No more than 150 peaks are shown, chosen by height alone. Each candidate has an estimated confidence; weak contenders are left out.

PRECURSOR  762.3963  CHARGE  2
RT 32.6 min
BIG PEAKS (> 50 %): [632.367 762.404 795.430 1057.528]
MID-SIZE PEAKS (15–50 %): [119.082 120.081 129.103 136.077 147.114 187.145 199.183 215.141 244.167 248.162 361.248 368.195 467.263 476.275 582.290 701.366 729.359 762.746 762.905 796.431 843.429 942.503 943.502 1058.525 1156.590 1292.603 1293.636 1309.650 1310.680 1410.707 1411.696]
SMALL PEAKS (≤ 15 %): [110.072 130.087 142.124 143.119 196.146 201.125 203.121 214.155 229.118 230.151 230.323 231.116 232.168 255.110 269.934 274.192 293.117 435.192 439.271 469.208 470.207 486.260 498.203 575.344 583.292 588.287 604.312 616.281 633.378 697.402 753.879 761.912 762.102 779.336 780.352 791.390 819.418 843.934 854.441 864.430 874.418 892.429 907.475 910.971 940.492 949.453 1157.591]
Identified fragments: y1 at 147.114, y2 at 248.162, y3 at 361.248, y4 at 476.275, y5 at 575.344, y6 at 632.367, y7 at 795.430, y8 at 942.503, y9 at 1057.528, y10 at 1156.590, y11 at 1309.650, y12 at 1410.707, b2 at 215.141, b3 at 368.195, b4 at 467.263, b5 at 582.290, b6 at 729.359, b7 at 892.429, b8 at 949.453, y1-H2O at 129.103, y1-NH3 at 130.087, y2-H2O at 230.151, b7-H2O at 874.418, a2 at 187.145, a4 at 439.271, a6 at 701.366, a7 at 864.430, prec-NH3(2+) at 753.879, int DL-CO at 201.125, int DL at 229.118, int TH(ox) at 255.110, int YGVD at 435.192, int TH(ox)VD at 469.208, imm H at 110.072, imm F at 120.081, imm Y at 136.077, int TH(ox)VD isotope at 470.207, b5 isotope at 583.292, y7 isotope at 796.431, y8 isotope at 943.502, y9 isotope at 1058.525, y10 isotope at 1157.591
Possible identities:
#1 ITH(ox)VDFYGVDLTK (0.90)
Modifications: oxidation on H3
Chemical formula: C70H106N16O22
Calculated mass: 1522.7668 Da
Error: +7.4 ppm
Cleavages seen: 12 of 12
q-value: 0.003
Source protein: Large ribosomal subunit protein bL25 (rplY, A0A4P6HIM1)
Observed mass: 1522.778 Da

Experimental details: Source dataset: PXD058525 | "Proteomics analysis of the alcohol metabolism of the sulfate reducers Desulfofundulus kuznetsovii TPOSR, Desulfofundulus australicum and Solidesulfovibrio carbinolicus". The sample: material: cells; genotype: wild type; treatment: electron donor: ethanol; dose: 20 mM; medium: sulfate basal medium with cobalt and vitamin B12; time: mid-exponential phase. Proteins were digested with trypsin. For these measurements the instrument was Orbitrap Exploris 480 and fragmentation was done by HCD.